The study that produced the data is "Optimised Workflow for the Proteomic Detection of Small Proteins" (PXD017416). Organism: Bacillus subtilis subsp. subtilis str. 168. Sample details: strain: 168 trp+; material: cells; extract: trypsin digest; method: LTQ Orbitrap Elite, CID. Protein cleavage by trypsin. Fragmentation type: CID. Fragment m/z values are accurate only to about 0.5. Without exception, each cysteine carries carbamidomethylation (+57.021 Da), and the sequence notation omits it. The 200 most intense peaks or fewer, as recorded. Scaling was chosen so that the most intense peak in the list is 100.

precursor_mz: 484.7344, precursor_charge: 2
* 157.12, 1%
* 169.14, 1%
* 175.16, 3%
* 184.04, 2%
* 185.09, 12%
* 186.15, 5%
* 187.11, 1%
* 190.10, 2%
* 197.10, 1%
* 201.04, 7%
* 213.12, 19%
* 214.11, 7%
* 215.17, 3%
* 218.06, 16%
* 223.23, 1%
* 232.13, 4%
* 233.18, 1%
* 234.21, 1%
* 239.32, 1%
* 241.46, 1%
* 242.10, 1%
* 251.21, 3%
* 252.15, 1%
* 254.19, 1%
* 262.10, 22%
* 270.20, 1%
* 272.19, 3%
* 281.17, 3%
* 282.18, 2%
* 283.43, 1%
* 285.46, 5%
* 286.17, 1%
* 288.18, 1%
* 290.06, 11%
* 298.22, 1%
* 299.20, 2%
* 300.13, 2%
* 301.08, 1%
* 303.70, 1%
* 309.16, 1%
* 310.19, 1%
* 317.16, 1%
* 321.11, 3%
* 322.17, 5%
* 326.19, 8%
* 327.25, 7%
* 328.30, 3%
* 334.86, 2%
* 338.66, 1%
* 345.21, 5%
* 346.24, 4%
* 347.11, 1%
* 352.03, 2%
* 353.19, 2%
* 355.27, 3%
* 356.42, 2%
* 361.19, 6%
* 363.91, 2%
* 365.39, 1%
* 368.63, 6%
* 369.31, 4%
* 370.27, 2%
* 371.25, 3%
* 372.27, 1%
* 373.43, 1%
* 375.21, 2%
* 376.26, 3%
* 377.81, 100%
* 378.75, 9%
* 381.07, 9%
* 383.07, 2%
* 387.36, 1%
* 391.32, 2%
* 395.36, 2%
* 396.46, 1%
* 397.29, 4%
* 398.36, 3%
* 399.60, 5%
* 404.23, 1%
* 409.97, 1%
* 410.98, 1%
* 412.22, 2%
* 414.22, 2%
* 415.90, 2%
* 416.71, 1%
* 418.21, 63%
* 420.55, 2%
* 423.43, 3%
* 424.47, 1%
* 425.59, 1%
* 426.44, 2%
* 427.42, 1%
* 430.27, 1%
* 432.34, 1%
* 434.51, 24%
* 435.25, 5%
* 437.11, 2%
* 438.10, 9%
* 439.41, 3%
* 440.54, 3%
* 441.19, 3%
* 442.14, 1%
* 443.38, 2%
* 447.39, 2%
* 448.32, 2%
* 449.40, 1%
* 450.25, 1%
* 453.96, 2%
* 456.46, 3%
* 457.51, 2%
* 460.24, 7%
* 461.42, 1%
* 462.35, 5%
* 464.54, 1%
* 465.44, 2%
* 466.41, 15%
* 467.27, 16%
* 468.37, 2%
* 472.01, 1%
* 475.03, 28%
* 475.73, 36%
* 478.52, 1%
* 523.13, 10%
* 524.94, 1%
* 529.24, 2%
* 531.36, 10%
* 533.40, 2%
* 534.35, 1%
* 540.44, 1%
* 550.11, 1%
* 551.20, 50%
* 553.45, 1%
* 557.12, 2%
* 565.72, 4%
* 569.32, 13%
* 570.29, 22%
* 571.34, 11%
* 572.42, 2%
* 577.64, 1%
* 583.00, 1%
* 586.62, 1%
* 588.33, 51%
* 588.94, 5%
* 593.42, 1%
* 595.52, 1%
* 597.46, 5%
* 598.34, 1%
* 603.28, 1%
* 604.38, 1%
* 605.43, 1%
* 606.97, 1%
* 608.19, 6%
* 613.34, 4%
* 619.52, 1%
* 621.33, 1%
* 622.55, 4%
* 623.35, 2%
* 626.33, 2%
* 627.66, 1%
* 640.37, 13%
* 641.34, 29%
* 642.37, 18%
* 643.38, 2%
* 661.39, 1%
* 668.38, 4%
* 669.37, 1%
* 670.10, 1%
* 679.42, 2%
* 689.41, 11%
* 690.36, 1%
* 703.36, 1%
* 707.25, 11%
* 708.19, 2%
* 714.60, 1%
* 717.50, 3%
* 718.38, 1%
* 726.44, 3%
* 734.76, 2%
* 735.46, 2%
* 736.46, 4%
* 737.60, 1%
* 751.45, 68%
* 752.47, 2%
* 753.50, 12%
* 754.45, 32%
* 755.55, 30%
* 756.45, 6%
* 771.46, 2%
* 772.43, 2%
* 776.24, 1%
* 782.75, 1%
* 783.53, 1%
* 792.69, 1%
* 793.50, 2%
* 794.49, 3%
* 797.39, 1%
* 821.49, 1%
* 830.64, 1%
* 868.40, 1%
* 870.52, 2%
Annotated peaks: y1 +R 175.16, y2 +S 262.10, y3 +V 361.19, y4 +G 418.21, y5 +I 531.36, y6 +G 588.33, y7 +Y 751.45, b2 +GC 218.06, b3 +Y 381.07, b4 +G 438.10, b5 +I 551.20, b6 +G 608.19, b7 +V 707.25, y6-H2O 570.29, a2 190.10, a3 353.19, parent-H2O²⁺ 475.73, b7 iso1 708.19, y7 iso1 752.47
Best candidate: GCYGIGVSR [almost certain]
Modifications: only the fixed ones
Monoisotopic mass: 967.4546 Da
Explained intensity: 34%
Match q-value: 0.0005
Taxon: Bacillus subtilis
Neutral mass: 967.454 Da
Specificity: one end was not made by the enzyme